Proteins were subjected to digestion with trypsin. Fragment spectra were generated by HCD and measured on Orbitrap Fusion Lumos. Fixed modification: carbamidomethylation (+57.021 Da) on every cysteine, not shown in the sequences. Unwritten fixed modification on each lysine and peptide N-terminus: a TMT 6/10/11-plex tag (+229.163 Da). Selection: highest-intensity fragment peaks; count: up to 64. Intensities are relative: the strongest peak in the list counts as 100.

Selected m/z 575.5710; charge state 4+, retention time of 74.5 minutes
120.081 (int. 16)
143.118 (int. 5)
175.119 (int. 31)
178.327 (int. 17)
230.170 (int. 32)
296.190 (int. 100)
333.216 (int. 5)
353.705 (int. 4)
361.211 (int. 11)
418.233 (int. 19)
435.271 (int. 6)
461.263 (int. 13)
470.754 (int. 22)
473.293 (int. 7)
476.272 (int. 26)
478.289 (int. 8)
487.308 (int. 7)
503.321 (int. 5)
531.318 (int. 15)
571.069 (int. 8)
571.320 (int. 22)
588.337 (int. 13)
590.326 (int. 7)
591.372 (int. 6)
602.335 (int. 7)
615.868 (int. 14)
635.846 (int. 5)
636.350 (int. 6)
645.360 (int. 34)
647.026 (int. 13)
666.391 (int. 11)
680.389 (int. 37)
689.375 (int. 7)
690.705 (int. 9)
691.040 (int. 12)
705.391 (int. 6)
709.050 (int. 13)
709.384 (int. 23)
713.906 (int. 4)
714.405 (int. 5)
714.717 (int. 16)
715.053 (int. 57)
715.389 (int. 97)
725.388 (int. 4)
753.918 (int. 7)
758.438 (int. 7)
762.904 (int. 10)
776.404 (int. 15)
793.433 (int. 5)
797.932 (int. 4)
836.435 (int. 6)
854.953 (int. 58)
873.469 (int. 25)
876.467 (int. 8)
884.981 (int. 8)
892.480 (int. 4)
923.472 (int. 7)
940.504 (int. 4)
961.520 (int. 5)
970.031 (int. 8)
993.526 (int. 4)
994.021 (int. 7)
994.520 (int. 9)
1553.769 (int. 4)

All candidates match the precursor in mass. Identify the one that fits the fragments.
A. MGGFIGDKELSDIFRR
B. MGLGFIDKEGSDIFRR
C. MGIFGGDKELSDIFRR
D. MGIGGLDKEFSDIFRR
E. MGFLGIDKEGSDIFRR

Which one? D, MGIGGLDKEFSDIFRR. Looking at matched b and y ions, we get 13 for A, 18 for B, 16 for C, 27 for D and 13 for E.

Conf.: 99%
Identified fragments:
y1 175.12
y3 478.29
y4 591.37
y4^2+ 296.19
y5^2+ 353.71
y6 793.43
y7 940.50
y7^2+ 470.75
y9^2+ 713.91
y9^3+ 476.27
y12^3+ 571.32
y13^2+ 884.98
y13^3+ 590.33
y15^2+ 970.03
y15^3+ 647.03
b1 361.21
b2 418.23
b3 531.32
b4 588.34
b5 645.36
b6 758.44
b7 873.47
b8^2+ 615.87
b9^2+ 680.39
b10^2+ 753.92
b12^2+ 854.95
b15^3+ 709.05
y3-17 461.26
y5-17 689.38
y6-17 776.40
y7-17 923.47
y9-17^2+ 705.39
y10-17^2+ 762.90
y13-17^2+ 876.47
y15-17^2+ 961.52
a1 333.22
a3 503.32
precursor-18^4+ 571.07
internal DK 473.29
internal KE 487.31
internal DKE 602.34
F immonium 120.08
cleaved tag 230.17
b15^3+ iso1 709.38
y9^2+ iso1 714.41